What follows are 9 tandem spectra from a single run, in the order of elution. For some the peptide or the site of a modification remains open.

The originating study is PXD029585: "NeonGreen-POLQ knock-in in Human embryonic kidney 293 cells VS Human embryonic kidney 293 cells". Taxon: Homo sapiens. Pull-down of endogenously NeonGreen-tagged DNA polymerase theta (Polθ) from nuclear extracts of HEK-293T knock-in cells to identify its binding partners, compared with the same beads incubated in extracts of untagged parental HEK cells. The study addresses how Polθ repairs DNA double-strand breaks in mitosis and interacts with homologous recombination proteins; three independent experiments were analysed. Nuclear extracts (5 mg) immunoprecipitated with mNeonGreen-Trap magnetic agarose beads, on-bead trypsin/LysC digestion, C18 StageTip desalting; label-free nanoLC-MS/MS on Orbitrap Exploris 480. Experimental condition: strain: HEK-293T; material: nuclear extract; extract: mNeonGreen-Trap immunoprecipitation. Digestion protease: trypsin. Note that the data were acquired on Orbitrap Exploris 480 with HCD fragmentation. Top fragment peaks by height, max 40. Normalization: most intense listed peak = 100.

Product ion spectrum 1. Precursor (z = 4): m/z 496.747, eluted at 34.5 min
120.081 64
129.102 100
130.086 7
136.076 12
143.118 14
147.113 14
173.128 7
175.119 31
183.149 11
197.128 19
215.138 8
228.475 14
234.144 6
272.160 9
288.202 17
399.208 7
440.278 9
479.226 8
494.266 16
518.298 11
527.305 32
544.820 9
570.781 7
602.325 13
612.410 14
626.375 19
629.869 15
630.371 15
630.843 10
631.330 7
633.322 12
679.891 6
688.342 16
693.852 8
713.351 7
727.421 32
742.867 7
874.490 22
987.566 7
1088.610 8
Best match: QLGDSPAEDKSSFKPYSK (confidence 60%)
Fragment annotation:
120.081 64 imm(F)
129.102 100 y1-H2O
130.086 7 y1-NH3
136.076 12 imm(Y)
143.118 14 none
147.113 14 y1
173.128 7 none
175.119 31 none
183.149 11 none
197.128 19 none
215.138 8 none
228.475 14 none
234.144 6 y2
272.160 9 none
288.202 17 none
399.208 7 none
440.278 9 none
479.226 8 none
494.266 16 y4
518.298 11 none
527.305 32 none
544.820 9 none
570.781 7 none
602.325 13 none
612.410 14 none
626.375 19 none
629.869 15 none
630.371 15 none
630.843 10 none
631.330 7 none
633.322 12 none
679.891 6 none
688.342 16 none
693.852 8 y12++
713.351 7 none
727.421 32 none
742.867 7 none
874.490 22 none
987.566 7 none
1088.610 8 none
Looks chimeric with: KVGITLFTVSHRK (3+, m/z 495.97): y4 = 527.31; b6 = 612.41; y5 = 626.38; y6 = 727.42; y7 = 874.49

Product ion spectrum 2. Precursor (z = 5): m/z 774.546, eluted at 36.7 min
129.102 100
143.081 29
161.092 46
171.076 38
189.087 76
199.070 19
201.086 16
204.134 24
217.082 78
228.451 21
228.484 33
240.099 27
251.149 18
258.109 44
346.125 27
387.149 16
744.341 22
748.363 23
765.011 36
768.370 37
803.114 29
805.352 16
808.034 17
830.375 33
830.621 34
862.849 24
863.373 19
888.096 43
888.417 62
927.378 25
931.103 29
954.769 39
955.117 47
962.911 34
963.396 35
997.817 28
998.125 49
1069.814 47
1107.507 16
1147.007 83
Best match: STSEEQSEEAEGAIKPTAVAEDDEKDTSERDNSEGK (confidence 90%)
Fragment annotation:
129.102 100 y1-H2O
143.081 29 none
161.092 46 a2
171.076 38 b2-H2O
189.087 76 b2
199.070 19 internal-SE-H2O
201.086 16 internal-EA
204.134 24 y2
217.082 78 internal-SE
228.451 21 none
228.484 33 none
240.099 27 none
251.149 18 none
258.109 44 b3-H2O
346.125 27 internal-SEE
387.149 16 b4-H2O
744.341 22 none
748.363 23 none
765.011 36 y21+++
768.370 37 none
803.114 29 none
805.352 16 y14++
808.034 17 none
830.375 33 none
830.621 34 none
862.849 24 y15++
863.373 19 none
888.096 43 y25+++
888.417 62 none
927.378 25 y16++
931.103 29 y26+++
954.769 39 y27+++
955.117 47 none
962.911 34 y17++
963.396 35 none
997.817 28 none
998.125 49 none
1069.814 47 y30+++
1107.507 16 none
1147.007 83 y21++

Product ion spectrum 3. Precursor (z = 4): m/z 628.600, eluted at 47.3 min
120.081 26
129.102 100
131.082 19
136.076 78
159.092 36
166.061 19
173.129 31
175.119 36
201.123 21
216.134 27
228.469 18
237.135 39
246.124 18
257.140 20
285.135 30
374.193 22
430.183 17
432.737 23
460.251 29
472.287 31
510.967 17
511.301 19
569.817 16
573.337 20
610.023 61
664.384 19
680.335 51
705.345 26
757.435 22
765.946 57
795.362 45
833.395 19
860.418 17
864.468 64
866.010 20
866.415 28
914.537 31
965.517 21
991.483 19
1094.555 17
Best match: VHHFYPSLPTPLLRPSGRPSPR (confidence 90%)
Fragment annotation:
120.081 26 imm(F)
129.102 100 none
131.082 19 none
136.076 78 imm(Y)
159.092 36 none
166.061 19 none
173.129 31 none
175.119 36 y1
201.123 21 none
216.134 27 none
228.469 18 none
237.135 39 b2
246.124 18 none
257.140 20 none
285.135 30 none
374.193 22 b3
430.183 17 none
432.737 23 none
460.251 29 none
472.287 31 none
510.967 17 y14+++
511.301 19 y14+++ isotope
569.817 16 none
573.337 20 none
610.023 61 y17+++
664.384 19 y18+++
680.335 51 none
705.345 26 none
757.435 22 y14-NH3++
765.946 57 y14++
795.362 45 none
833.395 19 none
860.418 17 none
864.468 64 none
866.010 20 y16++
866.415 28 none
914.537 31 y17++
965.517 21 none
991.483 19 none
1094.555 17 none
Looks chimeric with: LSSWDQAETPGHTPSLR (3+, m/z 627.97): b2 = 201.12; y4 = 472.29; y5 = 573.34; y8 = 864.47; y9 = 965.52; y10 = 1094.56

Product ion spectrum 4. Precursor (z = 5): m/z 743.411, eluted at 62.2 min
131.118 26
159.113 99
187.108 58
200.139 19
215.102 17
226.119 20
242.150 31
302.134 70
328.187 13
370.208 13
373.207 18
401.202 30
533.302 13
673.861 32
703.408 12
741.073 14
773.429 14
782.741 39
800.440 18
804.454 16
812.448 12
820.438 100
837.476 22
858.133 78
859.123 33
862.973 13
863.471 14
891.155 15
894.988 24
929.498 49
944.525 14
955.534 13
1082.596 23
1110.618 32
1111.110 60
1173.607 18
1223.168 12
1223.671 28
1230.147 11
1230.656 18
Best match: LQQVPGLHPQAVPQPDVALHARPATSTVTGLGLSTR (confidence 60%)
Fragment annotation:
131.118 26 none
159.113 99 none
187.108 58 none
200.139 19 none
215.102 17 none
226.119 20 none
242.150 31 b2
302.134 70 none
328.187 13 none
370.208 13 b3
373.207 18 none
401.202 30 none
533.302 13 y5
673.861 32 none
703.408 12 y7
741.073 14 none
773.429 14 none
782.741 39 none
800.440 18 none
804.454 16 y8
812.448 12 none
820.438 100 none
837.476 22 none
858.133 78 none
859.123 33 none
862.973 13 y17++
863.471 14 y17++ isotope
891.155 15 none
894.988 24 none
929.498 49 b18-H2O++
944.525 14 none
955.534 13 none
1082.596 23 none
1110.618 32 y22++
1111.110 60 none
1173.607 18 none
1223.168 12 y24++
1223.671 28 y24++ isotope
1230.147 11 none
1230.656 18 none

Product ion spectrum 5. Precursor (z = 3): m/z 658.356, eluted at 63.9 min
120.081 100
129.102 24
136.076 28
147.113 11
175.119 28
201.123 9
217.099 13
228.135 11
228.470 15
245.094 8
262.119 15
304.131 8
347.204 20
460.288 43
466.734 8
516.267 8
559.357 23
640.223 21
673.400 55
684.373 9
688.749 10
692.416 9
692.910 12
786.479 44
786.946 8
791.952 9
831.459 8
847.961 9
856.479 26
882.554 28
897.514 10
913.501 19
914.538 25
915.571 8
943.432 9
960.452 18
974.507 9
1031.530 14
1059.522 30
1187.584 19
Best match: FNENLRDAVQLNVIATR (confidence 99%)
Fragment annotation:
120.081 100 imm(F)
129.102 24 none
136.076 28 none
147.113 11 none
175.119 28 y1
201.123 9 none
217.099 13 none
228.135 11 internal-NL
228.470 15 none
245.094 8 b2-NH3
262.119 15 b2
304.131 8 none
347.204 20 y3
460.288 43 y4
466.734 8 none
516.267 8 none
559.357 23 y5
640.223 21 none
673.400 55 y6
684.373 9 none
688.749 10 none
692.416 9 none
692.910 12 none
786.479 44 y7
786.946 8 none
791.952 9 y14++
831.459 8 none
847.961 9 y15-NH3++
856.479 26 y15++
882.554 28 none
897.514 10 y8-NH3
913.501 19 y16++
914.538 25 y8
915.571 8 none
943.432 9 b8-NH3
960.452 18 b8
974.507 9 none
1031.530 14 a9
1059.522 30 b9
1187.584 19 b10

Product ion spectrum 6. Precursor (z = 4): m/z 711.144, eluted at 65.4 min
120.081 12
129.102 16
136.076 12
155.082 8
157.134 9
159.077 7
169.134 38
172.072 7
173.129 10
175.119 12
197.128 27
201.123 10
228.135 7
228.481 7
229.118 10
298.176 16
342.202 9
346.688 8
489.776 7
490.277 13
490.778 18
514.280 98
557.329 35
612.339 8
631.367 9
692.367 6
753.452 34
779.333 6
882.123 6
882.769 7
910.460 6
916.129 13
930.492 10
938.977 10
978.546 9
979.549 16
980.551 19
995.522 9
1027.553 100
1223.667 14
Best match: GNIVKHPLTQELKECEGIVPVPLAEK (confidence 90%)
Fragment annotation:
120.081 12 none
129.102 16 y1-H2O
136.076 12 none
155.082 8 none
157.134 9 none
159.077 7 none
169.134 38 none
172.072 7 b2
173.129 10 none
175.119 12 none
197.128 27 none
201.123 10 none
228.135 7 none
228.481 7 none
229.118 10 none
298.176 16 none
342.202 9 none
346.688 8 none
489.776 7 none
490.277 13 none
490.778 18 none
514.280 98 none
557.329 35 y5
612.339 8 none
631.367 9 b6-H2O
692.367 6 y13++
753.452 34 y7
779.333 6 none
882.123 6 none
882.769 7 none
910.460 6 b16++
916.129 13 none
930.492 10 none
938.977 10 b17++
978.546 9 none
979.549 16 none
980.551 19 none
995.522 9 b18++
1027.553 100 none
1223.667 14 none

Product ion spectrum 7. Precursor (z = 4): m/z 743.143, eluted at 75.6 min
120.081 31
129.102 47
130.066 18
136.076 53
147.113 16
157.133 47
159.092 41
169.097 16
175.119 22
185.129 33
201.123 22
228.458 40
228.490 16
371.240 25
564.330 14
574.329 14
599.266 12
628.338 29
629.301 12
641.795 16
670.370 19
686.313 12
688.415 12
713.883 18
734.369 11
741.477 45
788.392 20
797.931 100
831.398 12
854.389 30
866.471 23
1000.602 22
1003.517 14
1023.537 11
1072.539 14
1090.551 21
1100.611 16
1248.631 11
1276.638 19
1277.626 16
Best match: LRFLQTEDSWVPASPDTGLDPLTVRR (confidence 90%)
Fragment annotation:
120.081 31 imm(F)
129.102 47 none
130.066 18 none
136.076 53 none
147.113 16 none
157.133 47 none
159.092 41 imm(W)
169.097 16 none
175.119 22 y1
185.129 33 none
201.123 22 none
228.458 40 none
228.490 16 none
371.240 25 y6++
564.330 14 y10++
574.329 14 none
599.266 12 internal-PDTGLD
628.338 29 none
629.301 12 none
641.795 16 none
670.370 19 y12++
686.313 12 none
688.415 12 none
713.883 18 y13++
734.369 11 none
741.477 45 y6
788.392 20 none
797.931 100 y15++
831.398 12 none
854.389 30 none
866.471 23 none
1000.602 22 none
1003.517 14 b8
1023.537 11 none
1072.539 14 b9-H2O
1090.551 21 b9
1100.611 16 none
1248.631 11 a10
1276.638 19 b10
1277.626 16 none

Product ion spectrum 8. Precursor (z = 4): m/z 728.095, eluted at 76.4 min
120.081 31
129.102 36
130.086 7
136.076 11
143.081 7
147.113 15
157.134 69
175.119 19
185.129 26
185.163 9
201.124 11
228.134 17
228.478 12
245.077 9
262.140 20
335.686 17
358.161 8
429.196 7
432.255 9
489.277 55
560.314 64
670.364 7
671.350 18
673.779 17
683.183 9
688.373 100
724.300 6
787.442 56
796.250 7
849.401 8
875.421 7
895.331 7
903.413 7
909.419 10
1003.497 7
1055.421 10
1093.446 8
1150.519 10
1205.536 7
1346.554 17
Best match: ALEDLAGFKELFQTPGHTEESMTDDK (confidence 90%)
Fragment annotation:
120.081 31 imm(F)
129.102 36 y1-H2O
130.086 7 y1-NH3
136.076 11 none
143.081 7 none
147.113 15 y1
157.134 69 a2
175.119 19 none
185.129 26 b2
185.163 9 none
201.124 11 none
228.134 17 none
228.478 12 none
245.077 9 none
262.140 20 y2
335.686 17 none
358.161 8 internal-LED
429.196 7 b4
432.255 9 none
489.277 55 none
560.314 64 none
670.364 7 none
671.350 18 none
673.779 17 y12++
683.183 9 none
688.373 100 none
724.300 6 y13++
787.442 56 none
796.250 7 none
849.401 8 none
875.421 7 none
895.331 7 none
903.413 7 none
909.419 10 none
1003.497 7 none
1055.421 10 y9
1093.446 8 none
1150.519 10 none
1205.536 7 none
1346.554 17 y12

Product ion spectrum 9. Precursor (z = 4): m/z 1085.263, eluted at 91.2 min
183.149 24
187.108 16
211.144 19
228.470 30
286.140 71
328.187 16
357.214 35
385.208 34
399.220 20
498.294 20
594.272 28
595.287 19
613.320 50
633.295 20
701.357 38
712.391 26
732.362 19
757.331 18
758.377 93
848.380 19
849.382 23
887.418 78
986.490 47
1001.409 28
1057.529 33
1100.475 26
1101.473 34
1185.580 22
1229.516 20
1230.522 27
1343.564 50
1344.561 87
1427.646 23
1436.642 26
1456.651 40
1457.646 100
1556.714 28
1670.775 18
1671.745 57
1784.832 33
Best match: EMQENDASM(+15.99)RDVVFNYLHATAFQGTPLAQAVEGPSENVR (confidence 35%); or EM(+15.99)QENDASMRDVVFNYLHATAFQGTPLAQAVEGPSENVR (confidence 25%)
Localization is not certain.
Fragment annotation under the best match:
183.149 24 none
187.108 16 none
211.144 19 none
228.470 30 none
286.140 71 none
328.187 16 none
357.214 35 none
385.208 34 none
399.220 20 none
498.294 20 none
594.272 28 none
595.287 19 none
613.320 50 none
633.295 20 none
701.357 38 y6
712.391 26 none
732.362 19 none
757.331 18 none
758.377 93 y7
848.380 19 none
849.382 23 none
887.418 78 y8
986.490 47 y9
1001.409 28 none
1057.529 33 y10
1100.475 26 none
1101.473 34 none
1185.580 22 y11
1229.516 20 none
1230.522 27 none
1343.564 50 none
1344.561 87 none
1427.646 23 b25-H2O++
1436.642 26 b25++
1456.651 40 none
1457.646 100 none
1556.714 28 none
1670.775 18 none
1671.745 57 none
1784.832 33 none
Looks chimeric with: VADVLDVLNEVDEYSGSSEK (2+, m/z 1084.52): b3 = 286.14; b4 = 385.21; b5 = 498.29; y6 = 594.27; b6 = 613.32; b7 = 712.39; y7 = 757.33; y9 = 1001.41; y10 = 1100.48; y11 = 1229.52; y12 = 1343.56; y13 = 1456.65